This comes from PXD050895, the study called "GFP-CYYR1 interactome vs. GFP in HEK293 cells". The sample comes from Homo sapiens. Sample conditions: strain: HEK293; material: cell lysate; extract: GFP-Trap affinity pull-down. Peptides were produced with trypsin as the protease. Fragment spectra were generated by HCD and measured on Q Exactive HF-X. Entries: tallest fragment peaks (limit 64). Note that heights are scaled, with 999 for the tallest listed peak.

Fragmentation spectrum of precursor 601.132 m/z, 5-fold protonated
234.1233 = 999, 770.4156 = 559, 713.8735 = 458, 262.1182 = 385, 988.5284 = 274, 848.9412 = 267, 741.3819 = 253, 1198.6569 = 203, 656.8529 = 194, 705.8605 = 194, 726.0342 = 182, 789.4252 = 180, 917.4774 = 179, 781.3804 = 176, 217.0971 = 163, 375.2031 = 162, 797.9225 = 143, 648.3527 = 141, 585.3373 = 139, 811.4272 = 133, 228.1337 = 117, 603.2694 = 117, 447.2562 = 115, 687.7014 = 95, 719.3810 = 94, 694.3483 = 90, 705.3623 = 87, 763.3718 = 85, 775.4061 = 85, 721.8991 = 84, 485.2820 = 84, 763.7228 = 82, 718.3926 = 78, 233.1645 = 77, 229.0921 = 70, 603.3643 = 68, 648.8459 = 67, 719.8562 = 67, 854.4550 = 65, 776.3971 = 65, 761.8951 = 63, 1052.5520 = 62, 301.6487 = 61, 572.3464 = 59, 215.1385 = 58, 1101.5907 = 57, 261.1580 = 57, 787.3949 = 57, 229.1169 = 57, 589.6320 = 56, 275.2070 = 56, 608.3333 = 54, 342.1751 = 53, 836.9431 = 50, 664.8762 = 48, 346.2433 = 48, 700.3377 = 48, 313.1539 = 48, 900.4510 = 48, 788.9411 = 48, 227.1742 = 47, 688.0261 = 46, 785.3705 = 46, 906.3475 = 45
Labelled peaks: y12(2+) 741.38; y11(2+) 705.86; y13(2+) 797.92; y10(2+) 648.35; b5 585.34; b7 811.43; y14(2+) 854.46
Rank 1: VRESLPELQIEIIADYEVHPNRRPK 0.90
Modifications: none
Elemental formula: C133H217N39O40
Taxon: Homo sapiens
Order not fixed by the main ion series: V1-L5, P6-E7, L8-E11, Y16-K25
Looks chimeric with: NFINNPLAQADWAAKK (3+, m/z 600.99): b2 262.12; y2 275.21; y3 346.24; b3 375.20; b6 700.34; y7 789.43; y8 917.48; y11 1198.66